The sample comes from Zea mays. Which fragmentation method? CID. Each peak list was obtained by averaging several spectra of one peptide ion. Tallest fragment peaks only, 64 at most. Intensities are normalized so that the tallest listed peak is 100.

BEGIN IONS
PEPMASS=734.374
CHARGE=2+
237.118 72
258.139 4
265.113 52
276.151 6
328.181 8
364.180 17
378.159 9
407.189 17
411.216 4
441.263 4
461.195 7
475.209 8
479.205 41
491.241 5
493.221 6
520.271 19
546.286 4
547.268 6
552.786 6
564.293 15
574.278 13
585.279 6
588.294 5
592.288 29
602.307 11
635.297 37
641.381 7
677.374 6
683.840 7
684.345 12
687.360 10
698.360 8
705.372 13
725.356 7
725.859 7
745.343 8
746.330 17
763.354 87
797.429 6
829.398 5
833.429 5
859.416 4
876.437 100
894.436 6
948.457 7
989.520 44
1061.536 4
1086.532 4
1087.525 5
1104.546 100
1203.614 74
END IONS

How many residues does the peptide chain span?
12 residues in total.

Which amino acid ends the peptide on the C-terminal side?
It is lysine (K).

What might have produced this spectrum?
TYVDLLQDLMEK
Estimated confidence: 0.99
Also possible: none found

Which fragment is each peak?
1104.546  y9+
876.437  y7+
763.354  y6+
1203.614  y10+
237.118  a2+
265.113  b2+
989.520  y8+
479.205  b4+
635.297  y5+
592.288  b5+
520.271  y4+
407.189  y3+
364.180  b3+
746.330  y6-NH3+
564.293  a5+
705.372  b6+
574.278  b5-H2O+
602.307  y10++
687.360  b6-H2O+
378.159  YVD internal
328.181  VDL internal
745.343  y6-H2O+
461.195  b4-H2O+
725.859  parent-H2O++ iso1
948.457  b8+
683.840  y11++
725.356  parent-H2O++
276.151  y2+
677.374  a6+
491.241  YVDL internal
833.429  b7+
1087.525  y9-NH3+
258.139  y2-H2O+
1061.536  b9+
441.263  VDLL internal
859.416  y7-NH3+
1086.532  y9-H2O+

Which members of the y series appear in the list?
y2, y3, y4, y5, y6, y7, y8, y9, y10 and y11.

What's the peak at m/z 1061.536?
m/z 1061.536, ion b9+, the first 9 residues (TYVDLLQDL), charge 1+.

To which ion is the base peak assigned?
The peak at m/z 1104.546 is y9+: the last 9 residues (DLLQDLMEK), charge 1+.